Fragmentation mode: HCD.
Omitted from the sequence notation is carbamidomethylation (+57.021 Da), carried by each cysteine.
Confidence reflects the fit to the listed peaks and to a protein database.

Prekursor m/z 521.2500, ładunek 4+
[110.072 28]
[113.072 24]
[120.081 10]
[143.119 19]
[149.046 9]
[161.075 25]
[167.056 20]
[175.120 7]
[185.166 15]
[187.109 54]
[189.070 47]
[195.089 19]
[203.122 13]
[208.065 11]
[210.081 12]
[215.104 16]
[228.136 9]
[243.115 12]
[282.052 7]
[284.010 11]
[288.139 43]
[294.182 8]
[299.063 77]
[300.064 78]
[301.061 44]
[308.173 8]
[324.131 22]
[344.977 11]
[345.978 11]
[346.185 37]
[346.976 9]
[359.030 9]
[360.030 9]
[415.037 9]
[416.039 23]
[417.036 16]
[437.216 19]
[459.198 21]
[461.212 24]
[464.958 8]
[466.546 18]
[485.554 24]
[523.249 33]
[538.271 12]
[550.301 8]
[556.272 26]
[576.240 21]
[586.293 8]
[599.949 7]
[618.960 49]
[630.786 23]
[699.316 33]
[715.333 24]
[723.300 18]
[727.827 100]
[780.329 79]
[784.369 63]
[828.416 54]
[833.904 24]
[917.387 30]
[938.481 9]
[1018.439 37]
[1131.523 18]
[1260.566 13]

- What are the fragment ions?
  immonium H 110.07; immonium F 120.08; internal GM-CO 161.08; y(1) 175.12; internal GM 189.07; internal GH 195.09; b(3) 228.14; internal GMV 288.14; internal IGH 308.17; internal GHE 324.13; y(3) 346.19; internal IGHE 437.22; y(8)++ 459.20; y(4) 461.21; y(12)+++ 466.55; y(13)+++ 485.55; y(14)+++ 523.25; y(15)+++ 556.27; y(5) 576.24; y(16)+++ 599.95; y(17)+++ 618.96; y(11)++ 630.79; y(12)++ 699.32; y(13)++ 727.83; y(7) 780.33; y(14)++ 784.37; y(15)++ 833.90; y(8) 917.39; y(9) 1018.44; y(10) 1131.52; y(11) 1260.57

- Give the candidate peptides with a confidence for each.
  GGIGMVIGHEITHGFDDNGR (90%)

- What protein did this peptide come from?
  Neprilysin (MME, P08473), residues 576 to 595; the same sequence is also encoded elsewhere (other genes: 1).